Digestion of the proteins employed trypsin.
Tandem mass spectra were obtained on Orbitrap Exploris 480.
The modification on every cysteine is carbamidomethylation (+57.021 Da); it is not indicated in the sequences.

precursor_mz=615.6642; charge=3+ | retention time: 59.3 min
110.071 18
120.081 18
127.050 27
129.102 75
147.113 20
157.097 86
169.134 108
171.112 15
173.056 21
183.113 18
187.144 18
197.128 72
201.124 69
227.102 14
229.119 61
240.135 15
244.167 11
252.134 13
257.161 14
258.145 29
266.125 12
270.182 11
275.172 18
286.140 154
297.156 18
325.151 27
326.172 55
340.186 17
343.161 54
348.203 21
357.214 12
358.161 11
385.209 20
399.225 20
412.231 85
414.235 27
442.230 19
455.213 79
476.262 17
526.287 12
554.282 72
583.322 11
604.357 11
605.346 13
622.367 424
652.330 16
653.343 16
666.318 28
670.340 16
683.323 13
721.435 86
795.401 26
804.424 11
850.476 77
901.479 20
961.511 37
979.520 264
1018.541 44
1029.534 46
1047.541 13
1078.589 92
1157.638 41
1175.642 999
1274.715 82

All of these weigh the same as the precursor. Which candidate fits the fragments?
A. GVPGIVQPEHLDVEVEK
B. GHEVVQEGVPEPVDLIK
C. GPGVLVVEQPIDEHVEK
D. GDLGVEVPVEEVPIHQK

The answer is GDLGVEVPVEEVPIHQK, option D. Counting the matched b and y ions gives 2 for A, 2 for B, 1 for C and 15 for D.

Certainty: high, 99%
Matched peaks: Imm-H 110.071 | y1-H2O+ 129.102 | y1+ 147.113 | internal GV 157.097 | internal VP-CO 169.134 | internal LG 171.112 | b2+ 173.056 | internal VP 197.128 | internal DL-CO 201.124 | internal DL 229.119 | y2-H2O+ 257.161 | a3+ 258.145 | internal HQ 266.125 | internal LGV 270.182 | y2+ 275.172 | b3+ 286.140 | b4-H2O+ 325.151 | internal EVP 326.172 | b4+ 343.161 | internal PIH 348.203 | internal VEE 358.161 | internal DLGV 385.209 | internal LGVE 399.225 | y3+ 412.231 | a5+ 414.235 | b5+ 442.230 | internal PVEE 455.213 | internal PIHQ 476.262 | internal PVEEV 554.282 | y5-NH3+ 605.346 | y5+ 622.367 | b7-H2O+ 652.330 | b7+ 670.340 | y6+ 721.435 | y7+ 850.476 | y8-H2O+ 961.511 | y8+ 979.520 | y9+ 1078.589 | y10-H2O+ 1157.638 | y10+ 1175.642 | y11+ 1274.715